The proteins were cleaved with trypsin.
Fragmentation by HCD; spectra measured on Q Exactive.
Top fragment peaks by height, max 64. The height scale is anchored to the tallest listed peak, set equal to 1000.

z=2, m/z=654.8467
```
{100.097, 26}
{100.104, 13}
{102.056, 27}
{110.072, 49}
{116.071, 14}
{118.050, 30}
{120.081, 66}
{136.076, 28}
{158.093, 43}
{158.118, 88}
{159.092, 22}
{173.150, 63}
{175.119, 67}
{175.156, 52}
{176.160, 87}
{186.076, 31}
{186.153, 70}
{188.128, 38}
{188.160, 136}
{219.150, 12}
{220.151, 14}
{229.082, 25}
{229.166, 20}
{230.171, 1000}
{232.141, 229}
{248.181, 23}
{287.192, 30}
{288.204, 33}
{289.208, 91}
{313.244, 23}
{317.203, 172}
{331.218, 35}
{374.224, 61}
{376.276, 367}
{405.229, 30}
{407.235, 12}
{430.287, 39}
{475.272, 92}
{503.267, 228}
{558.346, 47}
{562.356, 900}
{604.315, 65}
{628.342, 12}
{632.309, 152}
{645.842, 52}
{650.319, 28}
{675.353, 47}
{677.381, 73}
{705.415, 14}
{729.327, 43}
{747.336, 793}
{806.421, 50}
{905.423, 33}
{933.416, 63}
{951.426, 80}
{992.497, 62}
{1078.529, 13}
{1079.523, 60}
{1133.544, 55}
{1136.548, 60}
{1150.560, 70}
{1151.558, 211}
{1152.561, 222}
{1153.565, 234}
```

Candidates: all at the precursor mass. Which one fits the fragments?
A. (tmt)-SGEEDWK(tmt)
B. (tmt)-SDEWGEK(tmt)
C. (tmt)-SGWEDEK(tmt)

A, (tmt)-SGEEDWK(tmt). How many b and y ions match? 11 for A, 5 for B and 5 for C.

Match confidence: confident
Peak assignments:
230.17: cleaved tag
562.36: y2
747.34: b5
376.28: y1
503.27: b3
317.20: b1
632.31: b4
475.27: a3
289.21: a1
677.38: y3
604.32: a4
933.42: b6
992.50: y6
374.22: b2
645.84: p-H2O++
806.42: y4
729.33: b5-H2O
905.42: a6
102.06: Imm-E
159.09: Imm-W